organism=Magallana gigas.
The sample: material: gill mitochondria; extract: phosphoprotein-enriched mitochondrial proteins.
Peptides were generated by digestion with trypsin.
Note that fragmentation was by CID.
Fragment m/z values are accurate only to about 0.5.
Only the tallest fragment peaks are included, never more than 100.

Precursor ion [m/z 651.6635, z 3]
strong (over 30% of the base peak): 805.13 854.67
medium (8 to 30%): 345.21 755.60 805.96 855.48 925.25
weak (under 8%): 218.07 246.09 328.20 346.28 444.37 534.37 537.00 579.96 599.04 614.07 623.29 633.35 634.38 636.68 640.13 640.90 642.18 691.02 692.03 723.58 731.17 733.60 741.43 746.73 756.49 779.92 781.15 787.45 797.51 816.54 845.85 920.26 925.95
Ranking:
  NMVVEALEEVEEHLGVR: 99%
Theoretical neutral mass: 1951.9673 Da; Error: +0.7 ppm; Explained intensity: 69%; Bond coverage: 4 of 16; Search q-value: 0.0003; Stretches of unproven order: N1-M2, V4-E5, A6-L7, E8-R17
Peak labels:
a2: 218.07
b2: 246.09
b3: 345.21
y10²⁺: 599.04
y12²⁺: 691.02
y13²⁺ or b13²⁺: 755.60
y14²⁺: 805.13
y15²⁺: 854.67